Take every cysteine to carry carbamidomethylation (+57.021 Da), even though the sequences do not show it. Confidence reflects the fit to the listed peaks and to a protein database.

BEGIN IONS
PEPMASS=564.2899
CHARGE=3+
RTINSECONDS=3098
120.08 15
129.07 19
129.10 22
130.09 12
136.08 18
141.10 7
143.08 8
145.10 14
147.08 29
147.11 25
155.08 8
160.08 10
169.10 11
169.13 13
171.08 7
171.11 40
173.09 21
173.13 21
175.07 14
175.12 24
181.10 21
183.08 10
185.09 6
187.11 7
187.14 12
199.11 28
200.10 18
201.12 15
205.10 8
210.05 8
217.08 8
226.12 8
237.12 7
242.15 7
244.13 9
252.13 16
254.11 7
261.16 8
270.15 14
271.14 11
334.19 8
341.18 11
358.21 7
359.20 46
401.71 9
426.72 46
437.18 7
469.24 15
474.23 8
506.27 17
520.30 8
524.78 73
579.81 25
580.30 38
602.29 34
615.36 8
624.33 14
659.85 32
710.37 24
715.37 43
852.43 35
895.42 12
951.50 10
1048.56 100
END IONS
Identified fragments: {"y1+": 175.12, "y3+": 359.20, "y4+": 474.23, "y5+": 602.29, "y6+": 715.37, "y7+": 852.43, "y7++": 426.72, "y8+": 951.50, "y9+": 1048.56, "y9++": 524.78, "y11++": 624.33, "y12++": 659.85, "y13++": 710.37, "y14+++": 506.27, "b2+": 175.07, "y10-H2O++": 579.81, "y10-NH3++": 580.30, "b3-H2O+": 254.11, "a2+": 147.08, "a3+": 244.13, "internal-AA": 143.08, "internal-TA-CO": 145.10, "internal-TA-H2O": 155.08, "internal-PT-CO": 171.11, "internal-TA": 173.09, "internal-PT-H2O": 181.10, "internal-SP": 185.09, "internal-PT": 199.11, "internal-AQ": 200.10, "internal-QP": 226.12, "internal-IQ": 242.15, "internal-PTA-H2O": 252.13, "internal-PTA": 270.15, "internal-AAQ": 271.14, "internal-PVH": 334.19, "internal-PTAA": 341.18, "internal-PTAAQ": 469.24}
Peptide: SSPTAAQPVHIQDSPR
Match confidence: confident
Modified residues: none; Formula: C71H115N23O25; Theoretical neutral mass: 1689.8434 Da; Cleavages seen: 12 of 15; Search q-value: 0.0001; Protein: PDZ and LIM domain protein Zasp (alp-1, G5EFL5); Location: 290-305; Species: Caenorhabditis elegans; Order taken from the database: A6-Q7, S14-P15

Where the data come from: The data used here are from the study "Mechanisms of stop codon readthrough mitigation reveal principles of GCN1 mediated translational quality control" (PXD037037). The study covers Caenorhabditis elegans and Homo sapiens. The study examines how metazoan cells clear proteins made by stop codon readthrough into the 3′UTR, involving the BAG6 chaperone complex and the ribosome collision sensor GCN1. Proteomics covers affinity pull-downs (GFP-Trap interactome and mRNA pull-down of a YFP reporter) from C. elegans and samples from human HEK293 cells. The enzyme used for digestion was trypsin. Acquisition: HCD on Q Exactive HF.